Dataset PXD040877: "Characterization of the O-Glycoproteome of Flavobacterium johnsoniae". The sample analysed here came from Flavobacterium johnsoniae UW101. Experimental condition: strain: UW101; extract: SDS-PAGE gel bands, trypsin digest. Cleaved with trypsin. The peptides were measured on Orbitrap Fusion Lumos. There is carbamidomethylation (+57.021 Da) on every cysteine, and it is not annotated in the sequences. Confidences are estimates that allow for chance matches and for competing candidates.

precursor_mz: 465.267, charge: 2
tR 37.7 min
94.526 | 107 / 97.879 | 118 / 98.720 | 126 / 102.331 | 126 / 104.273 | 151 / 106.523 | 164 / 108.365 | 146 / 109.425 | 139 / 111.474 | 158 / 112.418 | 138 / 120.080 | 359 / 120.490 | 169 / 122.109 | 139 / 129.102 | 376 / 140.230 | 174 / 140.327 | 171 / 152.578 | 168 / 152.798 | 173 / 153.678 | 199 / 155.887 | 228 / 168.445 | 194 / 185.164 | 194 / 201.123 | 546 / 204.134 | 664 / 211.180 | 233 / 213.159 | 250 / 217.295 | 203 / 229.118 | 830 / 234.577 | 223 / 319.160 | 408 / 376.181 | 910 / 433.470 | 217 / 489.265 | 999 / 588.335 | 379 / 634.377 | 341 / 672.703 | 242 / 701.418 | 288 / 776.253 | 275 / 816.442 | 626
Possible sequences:
1) IDLVLGDGK - firm
Modified residues: none
Molecular formula: C41H72N10O14
Monoisotopic mass: 928.5229 Da
Intensity explained: 56%
Cleavages seen: 7 of 8
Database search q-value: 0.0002
Taxon: Flavobacterium johnsoniae
Residues the ladder does not order: G8-K9
Peaks accounted for: 129.102: y1-18 | 185.164: int(LV-28) | 201.123: a2 | 204.134: y2 | 213.159: int(LV) | 229.118: b2 | 319.160: y3 | 376.181: y4 | 489.265: y5 | 588.335: y6 | 701.418: y7 | 816.442: y8